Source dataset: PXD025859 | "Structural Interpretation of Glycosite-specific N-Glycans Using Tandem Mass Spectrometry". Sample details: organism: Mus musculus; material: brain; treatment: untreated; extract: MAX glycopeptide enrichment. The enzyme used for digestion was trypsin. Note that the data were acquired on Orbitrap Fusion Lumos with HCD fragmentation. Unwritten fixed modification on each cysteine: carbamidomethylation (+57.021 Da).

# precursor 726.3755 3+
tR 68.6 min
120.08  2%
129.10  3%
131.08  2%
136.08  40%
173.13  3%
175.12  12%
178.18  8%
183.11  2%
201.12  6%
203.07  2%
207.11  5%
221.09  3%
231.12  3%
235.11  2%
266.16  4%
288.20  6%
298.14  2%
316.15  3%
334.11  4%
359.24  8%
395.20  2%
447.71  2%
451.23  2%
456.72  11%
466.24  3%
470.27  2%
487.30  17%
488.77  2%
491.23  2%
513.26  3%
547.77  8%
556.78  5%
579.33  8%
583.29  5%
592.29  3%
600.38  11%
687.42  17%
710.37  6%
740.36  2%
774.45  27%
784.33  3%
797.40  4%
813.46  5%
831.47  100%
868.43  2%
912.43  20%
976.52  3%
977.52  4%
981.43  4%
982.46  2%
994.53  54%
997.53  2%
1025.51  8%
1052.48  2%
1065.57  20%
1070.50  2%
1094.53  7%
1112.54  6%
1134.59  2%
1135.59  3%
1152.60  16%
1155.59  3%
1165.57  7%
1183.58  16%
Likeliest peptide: KHEALMSDLSAYGSSIQALR (0.99)
Modified residues: none; Formula: C93H153N27O31S; Calculated mass: 2176.0947 Da; Precursor error: +4.6 ppm; Matched intensity: 92%; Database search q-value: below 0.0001
Labelled peaks: immonium Y (136.08) | internal LS-CO (173.13) | y1 (175.12) | internal LS-H2O (183.11) | internal LS (201.12) | internal SD (203.07) | internal AY-CO (207.11) | internal YG (221.09) | internal AY (235.11) | b2 (266.16) | y2 (288.20) | internal SDL-H2O (298.14) | internal SDL (316.15) | internal MSD (334.11) | y3 (359.24) | b3 (395.20) | b8-H2O++ (447.71) | internal HEAL (451.23) | b8++ (456.72) | b4 (466.24) | y4-NH3 (470.27) | y4 (487.30) | y9-H2O++ (488.77) | b9++ (513.26) | b10-H2O++ (547.77) | b10++ (556.78) | b5 (579.33) | b11-H2O++ (583.29) | b11++ (592.29) | y5 (600.38) | y6 (687.42) | b6 (710.37) | y7 (774.45) | b7 (797.40) | y8-H2O (813.46) | y8 (831.47) | b8 (912.43) | y9-H2O (976.52) | y9-H2O 13C (977.52) | y9 (994.53) | b9 (1025.51) | y10 (1065.57) | b10-H2O (1094.53) | b10 (1112.54) | y11-H2O (1134.59) | y11-H2O 13C (1135.59) | y11 (1152.60) | b11-H2O (1165.57) | b11 (1183.58)